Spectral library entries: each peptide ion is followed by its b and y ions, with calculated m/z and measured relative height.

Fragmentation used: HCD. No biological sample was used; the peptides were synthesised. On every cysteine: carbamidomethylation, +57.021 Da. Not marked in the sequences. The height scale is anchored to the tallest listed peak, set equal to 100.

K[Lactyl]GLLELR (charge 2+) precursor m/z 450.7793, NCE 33
175.119 53 y1
258.145 5 b2
288.203 3 y2
417.246 13 y3
530.330 9 y4
700.435 100 y6

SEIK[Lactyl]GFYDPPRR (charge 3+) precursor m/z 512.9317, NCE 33
175.119 11 y1
214.640 2 y3++
217.082 18 b2
263.166 100 y4++
320.680 1 y5++
330.166 1 b3
331.220 1 y2
402.212 1 y6++
428.273 4 y3
475.746 1 y7++
504.257 11 y8++
525.326 42 y4
530.282 1 b4
587.304 1 b5
604.315 5 y9++
640.353 1 y5
660.857 2 y10++
803.416 1 y6
1007.506 1 y8

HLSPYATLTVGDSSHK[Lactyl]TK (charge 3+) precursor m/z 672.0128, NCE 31
147.113 45 y1
248.160 7 y2
251.150 48 b2
293.171 4 y4++
299.653 2 b5++
335.171 4 b6++
336.687 1 y5++
338.182 37 b3
380.203 10 y6++
385.695 19 b7++
435.235 7 b4
437.717 6 y7++
442.237 8 b8++
466.228 18 y8++
492.761 17 b9++
515.762 21 y9++
542.295 10 b10++
585.336 21 y4
598.298 18 b5
669.336 32 b6
671.836 54 b13++
673.352 6 y12++
759.400 37 y6
770.383 31 b7
783.881 1 b15++
790.402 1 y14++
838.928 3 y15++
874.427 20 y7
882.444 9 y16++
883.467 11 b8
931.448 100 y8
934.463 1 b17++
938.986 2 y17++
1030.516 27 y9
1083.583 7 b10
1131.564 33 y10
1244.648 6 y11
1345.696 4 y12
1416.733 1 y13

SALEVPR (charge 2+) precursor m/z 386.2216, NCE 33
159.076 31 b2
175.119 34 y1
272.172 34 y2
371.240 68 y3
500.283 100 y4
613.367 73 y5
684.404 6 y6

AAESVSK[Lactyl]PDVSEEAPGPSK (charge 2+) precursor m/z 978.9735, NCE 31
143.081 28 b2
147.113 8 y1
272.124 18 b3
331.198 15 y3
359.156 14 b4
388.219 15 y4
458.225 3 b5
485.272 97 y5
545.257 4 b6
556.309 22 y6
685.352 6 y7
706.849 1 y13++
745.373 4 b7
814.394 4 y8
901.426 8 y9
943.455 1 y18++
1000.495 10 y10
1115.521 2 y11
1212.574 100 y12
1412.690 10 y13
1499.722 20 y14
1685.823 1 y16

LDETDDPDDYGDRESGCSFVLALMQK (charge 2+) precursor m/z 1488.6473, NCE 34
147.113 27 y1
275.171 68 y2
358.161 36 b3
406.212 100 y3
519.296 54 y4
590.333 87 y5
689.262 41 b6
703.417 49 y6
1087.908 42 b19++

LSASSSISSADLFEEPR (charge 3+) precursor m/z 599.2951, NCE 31
175.119 71 y1
201.123 65 b2
272.172 100 y2
339.166 14 y5++
395.708 1 y6++
401.214 46 y3
446.225 10 b5
530.257 70 y4
532.256 3 y9++
533.257 13 b6
646.341 6 b7
677.325 100 y5
790.409 23 y6
905.436 39 y7
976.473 5 y8
1006.469 14 b11
1063.505 4 y9
1150.537 8 y10
1263.622 1 y11
1437.686 2 y13

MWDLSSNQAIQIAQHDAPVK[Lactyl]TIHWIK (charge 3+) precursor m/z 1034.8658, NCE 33
147.113 8 y1
318.127 18 b2
433.154 49 b3
446.276 11 y3
546.238 4 b4
583.335 14 y4
696.419 4 y5
797.467 4 y6
915.007 5 y15++
979.036 3 y16++
997.583 5 y7
1035.578 100 y17++
1071.097 9 y18++
1192.148 5 y20++
1193.704 11 y9
1235.664 7 y21++
1264.741 11 y10
1279.180 13 y22++
1335.722 8 y23++
1379.768 12 y11
1393.235 7 y24++
1516.827 7 y12
1644.886 4 y13
1715.923 9 y14
1829.007 4 y15

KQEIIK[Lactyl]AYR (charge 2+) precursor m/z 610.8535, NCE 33
175.119 35 y1
257.161 9 b2
338.182 5 y2
361.713 2 y5++
386.203 5 b3
409.219 13 y3
499.287 4 b4
546.806 1 y8++
609.336 22 y4
612.372 2 b5
722.420 34 y5
835.504 34 y6
883.525 1 b7
964.546 100 y7
1092.605 80 y8